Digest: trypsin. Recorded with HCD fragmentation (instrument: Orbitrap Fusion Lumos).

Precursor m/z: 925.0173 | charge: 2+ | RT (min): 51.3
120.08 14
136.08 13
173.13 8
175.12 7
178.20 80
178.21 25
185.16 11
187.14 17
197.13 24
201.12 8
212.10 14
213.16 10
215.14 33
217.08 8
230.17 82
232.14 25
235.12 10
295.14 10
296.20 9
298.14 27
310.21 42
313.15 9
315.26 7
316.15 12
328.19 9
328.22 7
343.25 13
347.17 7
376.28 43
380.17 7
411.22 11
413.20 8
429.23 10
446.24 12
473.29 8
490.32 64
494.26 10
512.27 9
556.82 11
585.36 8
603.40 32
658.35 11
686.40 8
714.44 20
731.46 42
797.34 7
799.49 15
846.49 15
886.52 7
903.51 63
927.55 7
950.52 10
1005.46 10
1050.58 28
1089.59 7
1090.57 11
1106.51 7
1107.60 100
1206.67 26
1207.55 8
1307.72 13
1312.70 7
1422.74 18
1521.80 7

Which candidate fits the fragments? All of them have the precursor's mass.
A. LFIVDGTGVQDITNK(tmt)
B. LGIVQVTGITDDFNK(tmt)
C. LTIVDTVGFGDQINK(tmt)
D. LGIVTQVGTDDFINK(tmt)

C (LTIVDTVGFGDQINK(tmt)). Matches (b and y ions) = 2 for A, 2 for B, 14 for C and 3 for D.

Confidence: 99%
Identified fragments:
1107.60  y8
230.17  intact tag
490.32  y2
903.51  y6
376.28  y1
310.21  b3-H2O
731.46  y4
215.14  b2
603.40  y3
1050.58  y7
298.14  VDT-H2O internal
1206.67  y9
197.13  b2-H2O
714.44  y4-NH3
1422.74  y11
187.14  a2
846.49  y5
120.08  Imm-F
1307.72  y10
316.15  VDT internal
1090.57  y8-NH3
185.16  IV-CO internal
429.23  TIVD internal
213.16  IV internal
328.19  IVD internal
173.13  TV-CO internal
217.08  DT internal
201.12  TV internal
473.29  y2-NH3
1521.80  y12
1089.59  y8-H2O
328.22  b3